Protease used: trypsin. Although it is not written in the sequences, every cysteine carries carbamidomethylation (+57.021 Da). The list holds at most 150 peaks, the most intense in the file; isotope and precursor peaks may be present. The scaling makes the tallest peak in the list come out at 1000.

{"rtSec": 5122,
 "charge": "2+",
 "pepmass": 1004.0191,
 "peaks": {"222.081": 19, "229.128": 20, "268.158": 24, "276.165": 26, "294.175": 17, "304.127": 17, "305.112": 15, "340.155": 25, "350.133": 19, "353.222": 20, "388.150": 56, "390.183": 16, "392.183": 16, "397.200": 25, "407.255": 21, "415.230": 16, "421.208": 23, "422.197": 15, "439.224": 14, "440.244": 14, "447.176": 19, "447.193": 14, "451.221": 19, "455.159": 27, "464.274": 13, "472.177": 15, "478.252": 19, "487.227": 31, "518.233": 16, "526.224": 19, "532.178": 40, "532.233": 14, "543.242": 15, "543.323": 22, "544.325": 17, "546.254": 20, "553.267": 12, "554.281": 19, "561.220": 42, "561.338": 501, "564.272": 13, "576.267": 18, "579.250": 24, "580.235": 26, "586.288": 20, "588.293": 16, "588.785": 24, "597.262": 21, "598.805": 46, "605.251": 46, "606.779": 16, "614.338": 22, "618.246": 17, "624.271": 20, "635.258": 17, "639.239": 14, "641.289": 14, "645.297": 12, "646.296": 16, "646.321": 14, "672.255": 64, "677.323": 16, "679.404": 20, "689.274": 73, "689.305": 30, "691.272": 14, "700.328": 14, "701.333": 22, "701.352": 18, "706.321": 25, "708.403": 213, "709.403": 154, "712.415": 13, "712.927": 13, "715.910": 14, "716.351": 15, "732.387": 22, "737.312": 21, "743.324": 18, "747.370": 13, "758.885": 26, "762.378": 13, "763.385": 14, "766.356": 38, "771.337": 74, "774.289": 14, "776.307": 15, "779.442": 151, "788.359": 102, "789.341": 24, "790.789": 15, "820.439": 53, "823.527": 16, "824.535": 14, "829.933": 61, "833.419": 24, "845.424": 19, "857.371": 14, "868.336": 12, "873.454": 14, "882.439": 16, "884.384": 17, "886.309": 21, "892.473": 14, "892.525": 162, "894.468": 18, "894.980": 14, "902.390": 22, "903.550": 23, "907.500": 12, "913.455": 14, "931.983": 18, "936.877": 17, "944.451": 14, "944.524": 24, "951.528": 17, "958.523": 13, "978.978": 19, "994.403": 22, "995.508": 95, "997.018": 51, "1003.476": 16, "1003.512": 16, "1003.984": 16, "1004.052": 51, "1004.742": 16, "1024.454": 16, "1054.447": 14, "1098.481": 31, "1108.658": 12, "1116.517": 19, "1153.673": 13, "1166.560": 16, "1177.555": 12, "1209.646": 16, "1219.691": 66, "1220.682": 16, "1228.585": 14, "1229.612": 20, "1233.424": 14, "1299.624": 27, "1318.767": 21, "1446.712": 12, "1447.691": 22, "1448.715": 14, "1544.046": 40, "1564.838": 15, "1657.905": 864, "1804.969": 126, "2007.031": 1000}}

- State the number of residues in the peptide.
  It contains 18 residues.

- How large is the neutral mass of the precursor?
  By the relation M = (m/z − 1.00728) × 2, M is 2006.024 Da.

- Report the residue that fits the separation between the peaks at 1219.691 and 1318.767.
  Spacing 99.076 -> valine (V), residue mass 99.068.

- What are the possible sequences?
  SDFPNQVNNVIAFPGIFK (99%)

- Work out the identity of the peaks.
  y2 (294.175) | b3 (350.133) | internal-FPGI (415.230) | b4 (447.193) | internal-FPNQ (487.227) | internal-PNQVN (553.267) | b5 (561.220) | y5 (561.338) | b6-NH3 (672.255) | b6 (689.274) | y6 (708.403) | y6 13C (709.403) | b7-NH3 (771.337) | y7 (779.442) | b7 (788.359) | b8-H2O (884.384) | y8 (892.525) | y16-NH3 2+ (894.468) | b8 (902.390) | precursor-NH3 2+ (995.508) | b10-NH3 (1098.481) | y11 (1219.691) | b11 (1228.585) | b12 (1299.624) | y12 (1318.767) | b13 (1446.712) | y15 (1657.905) | y16 (1804.969) | precursor (2007.031)

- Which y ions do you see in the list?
  y2, y5, y6, y7, y8, y11, y12, y15 and y16.

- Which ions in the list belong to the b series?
  b3, b4, b5, b6, b7, b8, b11, b12 and b13.

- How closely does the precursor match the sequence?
  Since the calculated m/z is 1004.0204, the error works out to -1.3 ppm.

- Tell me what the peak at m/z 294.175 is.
  Assignment for m/z 294.175: y2, i.e. the last 2 residues (FK), charge 1+.